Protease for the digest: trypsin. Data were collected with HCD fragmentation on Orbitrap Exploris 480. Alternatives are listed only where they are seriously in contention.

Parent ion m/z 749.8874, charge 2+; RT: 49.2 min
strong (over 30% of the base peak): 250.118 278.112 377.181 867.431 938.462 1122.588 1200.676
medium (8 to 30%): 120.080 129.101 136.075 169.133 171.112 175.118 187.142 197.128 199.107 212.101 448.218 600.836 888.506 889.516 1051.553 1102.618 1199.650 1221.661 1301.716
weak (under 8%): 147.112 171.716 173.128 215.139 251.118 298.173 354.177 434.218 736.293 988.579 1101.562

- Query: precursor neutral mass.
  With 1.00728 as the proton mass, (m/z − 1.00728) × 2 = 1497.760 Da.

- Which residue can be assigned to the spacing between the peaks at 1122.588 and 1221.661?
  Taking the difference yields 99.073, in agreement with valine (V), residue mass 99.068.

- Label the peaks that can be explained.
  y1 at 175.118; y7 at 867.431; y7++ at 434.218; y8 at 938.462; y9 at 1051.553; y10 at 1122.588; y11 at 1221.661; b2 at 278.112; b3 at 377.181; b4 at 448.218; a2 at 250.118; int VA at 171.112; imm F at 120.080; imm Y at 136.075

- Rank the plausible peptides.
  NYVALAPGEYFVR
P(correct): 99%

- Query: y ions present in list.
  y1, y7, y8, y9, y10 and y11.

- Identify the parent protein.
  Nicotinic receptor-associated protein 4 (nra-4, H2KYE0), residues 833 to 845.

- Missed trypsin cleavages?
  It has none.